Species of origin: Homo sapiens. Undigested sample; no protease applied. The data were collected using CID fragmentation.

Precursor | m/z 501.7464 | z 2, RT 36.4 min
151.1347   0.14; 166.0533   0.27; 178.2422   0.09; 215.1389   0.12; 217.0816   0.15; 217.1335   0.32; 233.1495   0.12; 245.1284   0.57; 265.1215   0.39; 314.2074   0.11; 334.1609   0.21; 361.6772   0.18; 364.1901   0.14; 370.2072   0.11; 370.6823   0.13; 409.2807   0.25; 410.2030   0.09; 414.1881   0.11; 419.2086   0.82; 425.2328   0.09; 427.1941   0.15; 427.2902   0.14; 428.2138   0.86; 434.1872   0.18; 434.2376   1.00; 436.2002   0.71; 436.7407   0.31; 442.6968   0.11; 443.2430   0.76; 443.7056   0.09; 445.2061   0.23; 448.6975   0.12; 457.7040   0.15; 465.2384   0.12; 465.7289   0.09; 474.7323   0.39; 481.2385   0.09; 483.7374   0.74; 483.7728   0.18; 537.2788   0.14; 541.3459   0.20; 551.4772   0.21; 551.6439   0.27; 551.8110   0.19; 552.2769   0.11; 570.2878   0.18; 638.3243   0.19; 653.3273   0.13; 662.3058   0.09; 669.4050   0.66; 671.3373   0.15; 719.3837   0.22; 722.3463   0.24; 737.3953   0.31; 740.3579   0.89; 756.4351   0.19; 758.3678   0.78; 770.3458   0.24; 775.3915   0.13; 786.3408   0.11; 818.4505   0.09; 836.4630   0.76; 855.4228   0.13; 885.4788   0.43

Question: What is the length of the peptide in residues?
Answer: 9 residues in total.

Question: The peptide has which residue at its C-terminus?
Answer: L/I = leucine or isoleucine.

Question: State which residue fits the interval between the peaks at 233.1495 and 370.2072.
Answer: The gap comes to 137.0577. The residue that fits is histidine (H), residue mass 137.0589.

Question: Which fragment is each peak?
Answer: 233.1495 [y(2)]; 370.2072 [y(3)]; 570.2878 [y(5)]; 671.3373 [y(6)]; 758.3678 [y(7)]; 855.4228 [y(8)]; 428.2138 [y(8)++]; 245.1284 [b(2)]; 770.3458 [b(7)]; 436.2002 [b(8)++]; 215.1389 [y(2)-H2O]; 481.2385 [y(4)-H2O]; 552.2769 [y(5)-H2O]; 653.3273 [y(6)-H2O]; 740.3579 [y(7)-H2O]; 370.6823 [y(7)-H2O++]; 419.2086 [y(8)-H2O++]; 427.1941 [b(8)-H2O++]; 217.1335 [a(2)]

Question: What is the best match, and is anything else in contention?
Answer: FPSTAEHTL
Confidence in the match: 0.99

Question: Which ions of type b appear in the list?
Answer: b2, b7 and b8.

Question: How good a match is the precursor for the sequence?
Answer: Since the calculated m/z is 501.7482, the error works out to -3.6 ppm.

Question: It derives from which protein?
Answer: Ubiquitin-like modifier-activating enzyme 7 (UBA7, P41226), residues 604 to 612.